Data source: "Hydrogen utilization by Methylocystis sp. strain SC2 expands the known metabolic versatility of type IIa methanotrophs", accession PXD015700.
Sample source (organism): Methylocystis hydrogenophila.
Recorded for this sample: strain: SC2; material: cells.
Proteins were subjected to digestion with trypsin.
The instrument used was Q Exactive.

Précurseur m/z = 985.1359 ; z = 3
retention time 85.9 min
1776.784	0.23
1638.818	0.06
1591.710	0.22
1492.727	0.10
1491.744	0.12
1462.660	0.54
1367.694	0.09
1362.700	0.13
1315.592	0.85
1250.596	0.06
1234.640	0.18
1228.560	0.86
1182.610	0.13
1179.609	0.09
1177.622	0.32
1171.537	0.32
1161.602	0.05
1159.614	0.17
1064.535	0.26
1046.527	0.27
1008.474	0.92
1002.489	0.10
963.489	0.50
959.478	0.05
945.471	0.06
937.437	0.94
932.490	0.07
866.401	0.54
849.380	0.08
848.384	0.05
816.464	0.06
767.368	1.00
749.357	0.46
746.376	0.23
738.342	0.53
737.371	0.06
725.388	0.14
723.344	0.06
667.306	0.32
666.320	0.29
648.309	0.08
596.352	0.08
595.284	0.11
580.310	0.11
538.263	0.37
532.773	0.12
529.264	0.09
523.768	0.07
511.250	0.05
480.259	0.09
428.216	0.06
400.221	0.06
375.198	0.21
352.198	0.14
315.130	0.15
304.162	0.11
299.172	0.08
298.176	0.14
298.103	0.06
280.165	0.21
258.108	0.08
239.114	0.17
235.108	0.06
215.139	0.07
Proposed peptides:
1) THLQDATPVTLGQEFSGYAAQAEYAER: firm, 99%
Mods: none; Formula: C129H193N35O45; Theoretical neutral mass: 2952.3890 Da; Error: -1.1 ppm; Matched intensity: 91%; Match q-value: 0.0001; Source protein: Fumarate hydratase class II (fumC, A0A3G8M7D9); Residues: 188-214; Precursor neutral mass: 2952.386 Da
Fragment assignments: 215.139 [int TL], 235.108 [int FS], 239.114 [b2], 258.108 [int QE], 280.165 [int TPV-H2O], 298.176 [int TPV], 299.172 [int LGQ], 304.162 [y2], 315.130 [int QDA], 352.198 [b3], 375.198 [y3], 400.221 [int TLGQ], 428.216 [int LQDA], 480.259 [b4], 523.768 [b10-H2O²⁺], 532.773 [b10²⁺], 538.263 [y4], 580.310 [b11-H2O²⁺], 595.284 [b5], 648.309 [b6-H2O], 666.320 [b6], 667.306 [y5], 737.371 [b14-H2O²⁺], 738.342 [y6], 746.376 [b14²⁺], 749.357 [b7-H2O], 767.368 [b7], 848.384 [y7-H2O], 849.380 [y7-NH3], 866.401 [y7], 937.437 [y8], 945.471 [b9-H2O], 963.489 [b9], 1008.474 [y9], 1046.527 [b10-H2O], 1064.535 [b10], 1159.614 [b11-H2O], 1171.537 [y10], 1177.622 [b11], 1228.560 [y11], 1234.640 [b12], 1315.592 [y12], 1362.700 [b13], 1462.660 [y13], 1491.744 [b14], 1591.710 [y14], 1638.818 [b15], 1776.784 [y16]